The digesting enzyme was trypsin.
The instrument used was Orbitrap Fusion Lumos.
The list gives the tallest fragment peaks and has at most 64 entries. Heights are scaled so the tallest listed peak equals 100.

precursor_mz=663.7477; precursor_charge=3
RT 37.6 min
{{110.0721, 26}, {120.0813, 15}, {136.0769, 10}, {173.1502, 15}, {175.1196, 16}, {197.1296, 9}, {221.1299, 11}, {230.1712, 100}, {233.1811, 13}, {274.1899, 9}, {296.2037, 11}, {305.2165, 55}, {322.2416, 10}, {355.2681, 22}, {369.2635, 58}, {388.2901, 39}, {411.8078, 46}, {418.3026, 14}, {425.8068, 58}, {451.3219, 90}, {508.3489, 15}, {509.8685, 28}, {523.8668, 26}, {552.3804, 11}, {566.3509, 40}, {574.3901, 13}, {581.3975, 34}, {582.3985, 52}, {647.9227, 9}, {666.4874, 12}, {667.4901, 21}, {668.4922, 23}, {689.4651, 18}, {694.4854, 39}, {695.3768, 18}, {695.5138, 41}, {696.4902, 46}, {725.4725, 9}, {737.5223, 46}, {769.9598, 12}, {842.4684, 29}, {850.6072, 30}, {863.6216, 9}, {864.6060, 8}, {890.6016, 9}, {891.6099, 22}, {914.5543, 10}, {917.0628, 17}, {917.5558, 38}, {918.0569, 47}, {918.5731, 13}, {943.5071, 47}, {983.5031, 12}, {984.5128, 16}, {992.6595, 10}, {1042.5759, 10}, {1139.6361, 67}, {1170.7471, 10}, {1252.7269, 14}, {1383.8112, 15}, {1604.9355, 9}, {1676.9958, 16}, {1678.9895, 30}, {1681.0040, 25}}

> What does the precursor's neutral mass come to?
With 1.00728 as the proton mass, (m/z − 1.00728) × 3 = 1988.221 Da.

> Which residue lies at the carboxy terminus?
Lysine, i.e. K.

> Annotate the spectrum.
* 451.3219 = y1
* 1139.6361 = y7
* 369.2635 = b1^2
* 425.8068 = b2^2
* 305.2165 = whole tag
* 943.5071 = y5
* 737.5223 = b1
* 566.3509 = y2
* 850.6072 = b2
* 842.4684 = y4
* 523.8668 = b4^2
* 120.0813 = imm. F
* 1252.7269 = y8
* 574.3901 = b5^2
* 769.9598 = b8^2
* 1042.5759 = y6
* 647.9227 = b6^2

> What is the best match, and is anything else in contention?
(+304.21)-K(+304.21)LPVTFEDK(+304.21)
P(correct): 0.99